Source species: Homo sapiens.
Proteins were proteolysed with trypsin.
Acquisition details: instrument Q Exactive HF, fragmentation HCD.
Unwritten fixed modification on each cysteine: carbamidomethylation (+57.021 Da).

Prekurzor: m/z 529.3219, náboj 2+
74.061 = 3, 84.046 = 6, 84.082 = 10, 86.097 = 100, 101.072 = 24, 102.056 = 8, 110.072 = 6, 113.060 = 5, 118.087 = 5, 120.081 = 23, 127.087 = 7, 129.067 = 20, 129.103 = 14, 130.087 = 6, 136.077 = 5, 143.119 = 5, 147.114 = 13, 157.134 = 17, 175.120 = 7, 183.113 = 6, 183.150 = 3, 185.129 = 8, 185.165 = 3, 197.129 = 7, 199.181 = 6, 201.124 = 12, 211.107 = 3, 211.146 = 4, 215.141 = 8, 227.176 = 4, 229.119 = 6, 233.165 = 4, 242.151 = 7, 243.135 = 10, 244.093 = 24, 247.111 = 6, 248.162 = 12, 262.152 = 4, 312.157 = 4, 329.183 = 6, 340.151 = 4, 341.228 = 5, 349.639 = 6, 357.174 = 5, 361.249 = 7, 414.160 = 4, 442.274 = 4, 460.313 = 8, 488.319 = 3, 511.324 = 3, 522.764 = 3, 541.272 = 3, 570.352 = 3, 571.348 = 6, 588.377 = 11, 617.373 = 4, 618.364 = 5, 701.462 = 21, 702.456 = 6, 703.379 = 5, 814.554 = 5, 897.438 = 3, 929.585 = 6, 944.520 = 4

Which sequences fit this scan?
DQLLVTIQK, probability 0.95

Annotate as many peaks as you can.
147.114 y1, 588.377 y5, 701.462 y6, 814.554 y7, 244.093 b2, 357.174 b3, 129.103 y1-H2O, 130.087 y1-NH3, 570.352 y5-H2O, 571.348 y5-NH3, 340.151 b3-NH3, 329.183 a3, 74.061 imm. T, 84.046 imm. Q-NH3, 84.082 imm. K-NH3, 86.097 imm. L/I, 101.072 imm. Q

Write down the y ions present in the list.
y1, y5, y6 and y7.

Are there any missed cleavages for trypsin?
None present.

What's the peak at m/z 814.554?
m/z 814.554 is identified as y7, representing the last 7 residues (LLVTIQK), charge 1+.